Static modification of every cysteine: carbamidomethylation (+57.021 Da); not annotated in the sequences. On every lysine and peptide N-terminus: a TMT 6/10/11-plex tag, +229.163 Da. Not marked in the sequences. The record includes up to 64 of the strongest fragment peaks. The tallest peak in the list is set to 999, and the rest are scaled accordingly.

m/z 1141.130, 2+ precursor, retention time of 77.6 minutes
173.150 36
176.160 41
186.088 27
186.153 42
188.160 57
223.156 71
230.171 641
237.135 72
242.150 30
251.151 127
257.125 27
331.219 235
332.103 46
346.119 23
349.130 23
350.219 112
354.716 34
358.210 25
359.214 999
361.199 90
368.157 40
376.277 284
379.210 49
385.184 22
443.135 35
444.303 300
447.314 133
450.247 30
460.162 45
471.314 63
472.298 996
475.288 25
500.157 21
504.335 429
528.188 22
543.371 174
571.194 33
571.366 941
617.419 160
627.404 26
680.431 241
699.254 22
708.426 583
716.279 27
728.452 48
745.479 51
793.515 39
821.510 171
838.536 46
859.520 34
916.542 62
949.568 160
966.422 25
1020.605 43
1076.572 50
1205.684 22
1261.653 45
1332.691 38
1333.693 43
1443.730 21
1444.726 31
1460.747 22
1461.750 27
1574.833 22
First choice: EIVHIQAGQCGNQIGAK
Est. probability: 0.50
Alternatives: EIVHLQAGQCGNQIGAK (0.50)
Leucine and isoleucine cannot be told apart here.
Neutral mass: 2280.245 Da
Interpreted peaks under the best match: 376.277 is y1 | 447.314 is y2 | 504.335 is y3 | 617.419 is y4 | 745.479 is y5 | 859.520 is y6 | 916.542 is y7 | 1076.572 is y8 | 1261.653 is y10 | 1332.691 is y11 | 1460.747 is y12 | 359.214 is b1 | 472.298 is b2 | 571.366 is b3 | 708.426 is b4 | 821.510 is b5 | 949.568 is b6 | 1020.605 is b7 | 1205.684 is b9 | 728.452 is y5-NH3 | 1443.730 is y12-NH3 | 331.219 is a1 | 444.303 is a2 | 543.371 is a3 | 680.431 is a4 | 793.515 is a5 | 186.088 is internal GQ | 223.156 is internal HI-CO | 237.135 is internal VH | 242.150 is internal IQ | 251.151 is internal HI | 257.125 is internal QAG | 332.103 is internal CGN | 346.119 is internal GQC | 350.219 is internal IVH | 379.210 is internal HIQ | 385.184 is internal QAGQ | 450.247 is internal HIQA | 460.162 is internal QCGN | 230.171 is tag ion | 1333.693 is y11 isotope | 1444.726 is y12-NH3 isotope | 1461.750 is y12 isotope

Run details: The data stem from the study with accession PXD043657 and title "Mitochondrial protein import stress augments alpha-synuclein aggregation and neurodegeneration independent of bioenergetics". The analysed material came from Mus musculus. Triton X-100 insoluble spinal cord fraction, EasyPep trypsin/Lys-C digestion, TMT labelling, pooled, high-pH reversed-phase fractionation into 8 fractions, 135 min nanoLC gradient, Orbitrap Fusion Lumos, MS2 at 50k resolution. Conditions of this sample: material: spinal cord, Triton X-100 insoluble fraction; extract: 0.5% Triton X-100 insoluble fraction. Proteins were subjected to digestion with trypsin. The instrument was Orbitrap Fusion Lumos.